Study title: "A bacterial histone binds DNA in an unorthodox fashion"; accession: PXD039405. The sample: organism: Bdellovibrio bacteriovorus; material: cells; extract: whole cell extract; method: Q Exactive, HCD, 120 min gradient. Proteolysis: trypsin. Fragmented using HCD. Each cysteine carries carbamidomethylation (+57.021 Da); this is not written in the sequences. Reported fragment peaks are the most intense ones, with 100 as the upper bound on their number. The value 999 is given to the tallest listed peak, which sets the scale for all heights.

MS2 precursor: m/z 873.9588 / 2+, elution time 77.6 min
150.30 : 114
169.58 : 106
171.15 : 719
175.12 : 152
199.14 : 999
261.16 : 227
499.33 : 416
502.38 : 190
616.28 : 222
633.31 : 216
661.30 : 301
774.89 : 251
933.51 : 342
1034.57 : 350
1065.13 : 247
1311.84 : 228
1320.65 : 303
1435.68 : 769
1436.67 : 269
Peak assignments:
y4	499.33
y8	933.51
y9 +T	1034.57
y12 +GND	1320.65
y13 +D	1435.68
y14++ +I	774.89
b2 +VV	199.14
a2	171.15
Assignment: VVIDGNDTGEFTPVRK
How sure: fairly high, 90%
Molecular formula: C76H123N21O26; Organism: Bdellovibrio bacteriovorus; Precursor neutral mass: 1745.903 Da